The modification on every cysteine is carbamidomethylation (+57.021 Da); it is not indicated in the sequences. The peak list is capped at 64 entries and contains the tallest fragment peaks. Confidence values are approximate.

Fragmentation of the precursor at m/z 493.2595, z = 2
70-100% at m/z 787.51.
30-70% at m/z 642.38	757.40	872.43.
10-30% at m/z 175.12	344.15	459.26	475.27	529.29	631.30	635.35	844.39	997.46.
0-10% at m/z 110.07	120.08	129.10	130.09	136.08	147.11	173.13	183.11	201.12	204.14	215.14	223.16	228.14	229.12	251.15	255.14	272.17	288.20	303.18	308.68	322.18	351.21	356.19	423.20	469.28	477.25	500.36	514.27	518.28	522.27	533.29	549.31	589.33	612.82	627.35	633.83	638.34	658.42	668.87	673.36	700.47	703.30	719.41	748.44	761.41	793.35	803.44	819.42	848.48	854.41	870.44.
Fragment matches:
m/z 175.12: y1
m/z 272.17: y2
m/z 529.29: y4
m/z 642.38: y5
m/z 757.40: y6
m/z 872.43: y7
m/z 229.12: b2
m/z 344.15: b3
m/z 255.14: y2-NH3
m/z 854.41: y7-H2O
m/z 201.12: a2
Best candidate: LDDLAWPR
ID confidence: 99%
Molecular formula: C45H68N12O13
Monoisotopic mass: 984.5029 Da
Backbone bonds with an ion: 6 of 7
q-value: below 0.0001
Protein match: Transcription factor/nuclear export subunit 2 (BN1205_018210, V4Z7M7)
Protein's organism: Toxoplasma gondii
Further peaks fit a co-eluting peptide: GDIHVLLVGDPSAGK [z=3] - y1 147.11, y2 204.14, y5 459.26, b5 522.27, b6 635.35, b7 748.44

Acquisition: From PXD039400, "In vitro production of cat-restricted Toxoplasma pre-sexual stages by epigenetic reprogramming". The study covers Homo sapiens and Toxoplasma gondii RH. Sample conditions: strain: RH AP2XII-1 mAID / AP2XI-2 mAID; material: infected human foreskin fibroblast cells; genotype: AP2XII-1 and AP2XI-2 conditional double knockdown (auxin-inducible degron); treatment: indole-3-acetic acid (AP2 depletion); time: 48 h; medium: DMEM with 10% fetal bovine serum. Proteolysis was carried out with trypsin. The mass spectrometer was Q Exactive HF.